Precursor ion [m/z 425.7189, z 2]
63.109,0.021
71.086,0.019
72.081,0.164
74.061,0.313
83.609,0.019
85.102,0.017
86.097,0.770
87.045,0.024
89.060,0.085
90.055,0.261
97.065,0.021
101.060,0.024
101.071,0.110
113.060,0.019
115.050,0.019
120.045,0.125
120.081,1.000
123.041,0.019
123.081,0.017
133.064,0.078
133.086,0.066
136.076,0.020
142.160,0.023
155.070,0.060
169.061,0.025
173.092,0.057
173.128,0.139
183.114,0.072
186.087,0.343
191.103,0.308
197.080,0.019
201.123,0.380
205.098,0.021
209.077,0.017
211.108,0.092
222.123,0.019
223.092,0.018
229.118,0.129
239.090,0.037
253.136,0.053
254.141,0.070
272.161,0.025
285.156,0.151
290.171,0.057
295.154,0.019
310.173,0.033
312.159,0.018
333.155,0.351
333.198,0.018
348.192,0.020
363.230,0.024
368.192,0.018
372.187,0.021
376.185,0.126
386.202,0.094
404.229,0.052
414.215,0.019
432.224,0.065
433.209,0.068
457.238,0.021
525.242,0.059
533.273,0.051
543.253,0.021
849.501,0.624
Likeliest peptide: [+27.9949]-SLFGQVTA
Confidence: 80%
Other candidates: S[+27.9949]LFGQVTA (confidence 10%)
Same sequence; the site is what is uncertain.
Neutral mass: 849.423 Da
Fragment assignments under the best match:
y1	90.055
y2	191.103
y3	290.171
b2	229.118
b3	376.185
b4	433.209
y2-H2O	173.092
y3-H2O	272.161
y5-H2O	457.238
b2-H2O	211.108
b5-H2O	543.253
a2	201.123
a3	348.192
int. GQ	186.087
int. FG	205.098
int. GQV	285.156
int. FGQ	333.155
int. GQVT	386.202
int. FGQV	432.224
V immonium	72.081
T immonium	74.061
L/I immonium	86.097
Q immonium	101.071
F immonium	120.081

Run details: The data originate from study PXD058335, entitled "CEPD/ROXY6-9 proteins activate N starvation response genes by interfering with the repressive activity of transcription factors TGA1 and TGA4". The biological material was derived from Arabidopsis thaliana. Experimental condition: strain: Col-0; material: root; treatment: biotin 150 µM, 1 h; extract: streptavidin pull-down of biotinylated proteins. For digestion, trypsin was used. Recorded on Q Exactive HF. The peak lists were processed by MaxQuant, which moves fragments of known charge to their 1+ m/z.